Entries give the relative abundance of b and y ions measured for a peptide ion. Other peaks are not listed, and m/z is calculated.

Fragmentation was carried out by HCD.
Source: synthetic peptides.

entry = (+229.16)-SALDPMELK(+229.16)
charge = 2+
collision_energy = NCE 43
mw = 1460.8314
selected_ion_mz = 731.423
peak_mz Intensity Ion
317.2022 46 b1
376.2757 48 y1
388.2393 60 b2
489.3598 27 y2
501.3234 25 b3
616.3503 100 b4
618.4024 12 y3
713.4031 4 b5
749.4429 6 y4
844.4436 4 b6
846.4957 45 y5
961.5226 3 y6
973.4862 5 b7
1074.6067 1 y7

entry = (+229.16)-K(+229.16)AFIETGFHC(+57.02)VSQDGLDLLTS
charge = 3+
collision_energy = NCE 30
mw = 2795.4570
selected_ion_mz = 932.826
peak_mz Intensity Ion
207.0975 100 y2
524.3338 33 b5 2+
603.3683 33 b7 2+
676.9026 50 b8 2+
745.4320 67 b9 2+
825.4473 50 b10 2+
874.9816 50 b11 2+
918.4976 33 b12 2+
982.5269 17 b13 2+
1040.0403 50 b14 2+
1047.6603 17 b5
1068.5510 17 b15 2+
1239.1486 17 b18 2+
1352.7979 17 b8

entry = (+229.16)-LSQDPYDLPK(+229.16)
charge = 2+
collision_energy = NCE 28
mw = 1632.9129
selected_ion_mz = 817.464
peak_mz Intensity Ion
343.2543 18 b1
376.2757 11 y1
430.2863 7 b2
473.3285 52 y2
558.3448 8 b3
586.4125 65 y3
673.3718 100 b4
701.4395 4 y4
864.5028 1 y5
933.4879 2 b6
961.5556 55 y6
1048.5149 38 b7
1076.5825 4 y7
1161.5989 11 b8
1204.6411 1 y8
1291.6731 4 y9

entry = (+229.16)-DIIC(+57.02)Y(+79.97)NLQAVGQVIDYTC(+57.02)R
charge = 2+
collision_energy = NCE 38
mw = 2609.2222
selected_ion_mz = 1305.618
peak_mz Intensity Ion
175.1190 15 y1
335.1496 7 y2
345.1971 96 b1
436.1973 9 y3
458.2812 68 b2
571.3653 56 b3
599.2606 100 y4
714.2875 18 y5
731.3959 26 b4
827.3716 16 y6
926.4400 12 y7
974.4256 13 b5
1088.4685 29 b6
1111.5200 34 y9
1201.5526 15 b7
1210.5885 15 y10
1281.6256 19 y11
1329.6112 15 b8
1400.6483 9 b9
1409.6842 16 y12
1499.7167 10 b10
1522.7682 7 y13
1636.8112 9 y14

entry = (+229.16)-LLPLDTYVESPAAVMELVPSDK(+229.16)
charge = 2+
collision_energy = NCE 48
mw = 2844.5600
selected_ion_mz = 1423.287
peak_mz Intensity Ion
343.2543 100 b1
376.2757 31 y1
456.3383 57 b2
491.3027 5 y2
553.3911 3 b3
578.3347 4 y3
666.4752 4 b4
675.3875 23 y4
774.4559 2 y5
781.5021 19 b5
882.5498 10 b6
1045.6132 7 b7
1144.6815 2 b8
1273.7241 2 b9

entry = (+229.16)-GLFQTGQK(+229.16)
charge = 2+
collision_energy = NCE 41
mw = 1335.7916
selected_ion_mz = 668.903
peak_mz Intensity Ion
287.1917 90 b1
376.2757 66 y1
400.2757 100 b2
504.3343 20 y2
547.3442 73 b3
561.3558 67 y3
662.4034 67 y4
675.4027 71 b4
776.4504 27 b5
790.4620 26 y5
833.4719 19 b6
937.5305 29 y6
961.5305 17 b7
1050.6145 8 y7

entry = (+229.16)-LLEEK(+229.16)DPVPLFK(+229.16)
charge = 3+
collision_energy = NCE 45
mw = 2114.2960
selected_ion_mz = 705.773
peak_mz Intensity Ion
343.2543 55 b1
376.2757 47 y1
456.3383 26 b2
523.3442 57 y2
536.3444 8 b5 2+
585.3809 34 b3
593.8578 78 b6 2+
636.4282 19 y3
642.3842 9 b7 2+
691.9184 5 b8 2+
714.4235 25 b4
733.4810 100 y4
832.5494 4 y5
929.6022 14 y6
1044.6292 2 y7
1071.6814 3 b5
1186.7084 8 b6

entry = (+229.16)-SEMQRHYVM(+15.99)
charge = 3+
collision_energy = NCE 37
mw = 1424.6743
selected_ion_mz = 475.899
peak_mz Intensity Ion
166.0532 48 y1
265.1216 9 y2
317.2022 4 b1
431.2261 72 b5 2+
446.2448 19 b2
499.7556 100 b6 2+
577.2853 13 b3
581.2872 50 b7 2+
630.8215 6 b8 2+
705.3439 9 b4
721.3450 2 y5
861.4450 15 b5
998.5039 4 b6

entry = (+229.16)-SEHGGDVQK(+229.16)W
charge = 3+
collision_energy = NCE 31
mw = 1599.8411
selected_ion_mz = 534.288
peak_mz Intensity Ion
205.0972 5 y1
292.1555 23 b3 2+
320.6662 12 b4 2+
349.1770 18 b5 2+
406.6904 100 b6 2+
446.2448 18 b2
456.2246 15 b7 2+
520.2540 22 b8 2+
562.3550 42 y2
583.3038 13 b3
690.4136 35 y3
698.8829 7 b9 2+
789.4821 14 y4
812.3736 17 b6
911.4420 7 b7

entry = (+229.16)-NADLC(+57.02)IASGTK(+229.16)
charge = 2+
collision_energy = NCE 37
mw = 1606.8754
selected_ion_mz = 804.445
peak_mz Intensity Ion
344.2131 31 b1
376.2757 32 y1
415.2502 18 b2
477.3234 11 y2
530.2772 100 b3
534.3448 28 y3
621.3769 40 y4
643.3613 23 b4
692.4140 46 y5
803.3919 50 b5
805.4981 20 y6
916.4760 26 b6
965.5287 22 y7
987.5131 24 b7
1074.5452 10 b8
1078.6128 26 y8
1131.5665 5 b9
1193.6398 10 y9
1232.6143 6 b10
1264.6769 9 y10

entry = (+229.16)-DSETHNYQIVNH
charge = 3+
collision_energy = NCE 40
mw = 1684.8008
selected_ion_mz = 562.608
peak_mz Intensity Ion
156.0768 100 y1
270.1197 20 y2
345.1971 13 b1
369.1881 10 y3
400.1928 30 b5 2+
432.2292 6 b2
457.2143 69 b6 2+
482.2722 4 y4
538.7460 38 b7 2+
561.2718 33 b3
563.2755 4 y9 2+
602.7752 29 b8 2+
659.3173 4 b9 2+
662.3195 42 b4
773.3940 2 y6
799.3784 7 b5
913.4213 3 b6

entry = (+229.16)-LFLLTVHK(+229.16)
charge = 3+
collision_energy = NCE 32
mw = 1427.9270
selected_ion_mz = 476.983
peak_mz Intensity Ion
257.1710 100 y2 2+
306.7052 16 y3 2+
343.2543 7 b1
357.2290 8 y4 2+
376.2757 65 y1
413.7710 3 y5 2+
470.3131 1 y6 2+
490.3227 26 b2
513.3347 97 y2
527.3365 4 b7 2+
543.8473 2 y7 2+
603.4067 59 b3
612.4031 18 y3
713.4507 13 y4
716.4908 35 b4
817.5385 33 b5
826.5348 2 y5
916.6069 7 b6

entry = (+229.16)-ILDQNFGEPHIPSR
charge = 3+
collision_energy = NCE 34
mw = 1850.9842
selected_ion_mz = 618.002
peak_mz Intensity Ion
175.1190 10 y1
262.1510 3 y2
305.1770 24 y5 2+
343.2543 19 b1
353.7034 84 y6 2+
359.2037 100 y3
446.7354 5 y8 2+
456.3383 22 b2
472.2878 36 y4
520.2696 5 y9 2+
571.3653 45 b3
609.3467 17 y5
690.8591 15 b10 2+
699.4238 31 b4
706.3995 81 y6
747.4011 3 b11 2+
813.4668 45 b5
835.4421 5 y7
892.4636 25 y8
960.5352 6 b6
1017.5566 10 b7
1039.5320 5 y9
1146.5992 21 b8
1153.5748 2 y10

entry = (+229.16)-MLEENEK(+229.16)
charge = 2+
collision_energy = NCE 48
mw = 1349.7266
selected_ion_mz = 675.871
peak_mz Intensity Ion
361.2107 100 b1
376.2757 35 y1
474.2948 32 b2
505.3183 13 y2
603.3373 29 b3
619.3613 10 y3
732.3799 12 b4
748.4039 6 y4
846.4229 6 b5
877.4465 3 y5
975.4655 2 b6
990.5305 2 y6